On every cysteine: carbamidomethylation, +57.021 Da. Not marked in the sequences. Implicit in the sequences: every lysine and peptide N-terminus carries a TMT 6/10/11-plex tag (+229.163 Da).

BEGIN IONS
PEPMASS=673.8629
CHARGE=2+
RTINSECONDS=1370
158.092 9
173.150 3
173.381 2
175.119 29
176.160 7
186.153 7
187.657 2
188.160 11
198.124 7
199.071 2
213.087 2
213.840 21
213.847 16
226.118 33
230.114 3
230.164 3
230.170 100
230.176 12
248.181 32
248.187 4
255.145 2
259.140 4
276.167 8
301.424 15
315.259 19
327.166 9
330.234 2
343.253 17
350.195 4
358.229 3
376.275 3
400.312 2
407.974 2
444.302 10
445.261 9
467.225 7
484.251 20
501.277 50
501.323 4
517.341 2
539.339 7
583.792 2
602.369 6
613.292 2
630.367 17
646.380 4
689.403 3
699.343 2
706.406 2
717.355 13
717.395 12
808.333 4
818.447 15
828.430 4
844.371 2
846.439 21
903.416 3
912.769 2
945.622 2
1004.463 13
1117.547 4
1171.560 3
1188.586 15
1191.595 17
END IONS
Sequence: LTGESEPQTR, probability 0.99
Mods: only the fixed ones | Formula: C53[13C]4H96N15[15N]O21 | Calculated monoisotopic mass: 1345.7040 Da | Mass error: +5.3 ppm | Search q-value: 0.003 | Observed mass: 1345.711 Da
Peaks accounted for:
mz,ion
158.092,y1-NH3
175.119,y1
230.170,cleaved tag
259.140,y2-NH3
276.167,y2
315.259,a1
327.166,internal-PQT
343.253,b1
444.302,b2
484.251,y4-NH3
501.277,y4
501.323,b3
602.369,a4
613.292,y5-NH3
630.367,b4
689.403,a5
699.343,y6-H2O
717.355,y6
717.395,b5
818.447,a6
828.430,b6-H2O
846.439,b6
903.416,y8
1004.463,y9

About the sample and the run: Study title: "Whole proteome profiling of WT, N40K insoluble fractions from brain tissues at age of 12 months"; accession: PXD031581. The sample material stems from Mus musculus. Experimental condition: run type: fraction series; material: hippocampus; time: 12 months of age; extract: RIPA-insoluble fraction (8 M urea, 2% SDS); tmt mix: wild type and N40K transgenic; fraction: 29. Enzymatic digestion was performed using trypsin. Instrument: Q Exactive HF, HCD.